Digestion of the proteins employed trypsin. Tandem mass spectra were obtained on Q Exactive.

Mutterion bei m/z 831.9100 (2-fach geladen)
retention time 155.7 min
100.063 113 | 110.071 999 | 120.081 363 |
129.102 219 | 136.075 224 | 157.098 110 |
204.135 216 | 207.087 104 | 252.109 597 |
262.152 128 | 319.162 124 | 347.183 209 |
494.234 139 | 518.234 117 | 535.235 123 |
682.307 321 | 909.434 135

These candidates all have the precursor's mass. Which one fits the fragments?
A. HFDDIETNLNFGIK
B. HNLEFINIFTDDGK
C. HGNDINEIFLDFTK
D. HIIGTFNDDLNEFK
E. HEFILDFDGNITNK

The answer is B, HNLEFINIFTDDGK. b and y ions matched to peaks: 0 for A, 7 for B, 0 for C, 0 for D and 0 for E.

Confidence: 99%
Peaks accounted for: {"y2": 204.14, "y3": 319.16, "y5": 535.24, "y6": 682.31, "y8": 909.43, "b2": 252.11, "b4": 494.23, "y1-H2O": 129.10, "b3-H2O": 347.18, "imm. H": 110.07, "imm. F": 120.08}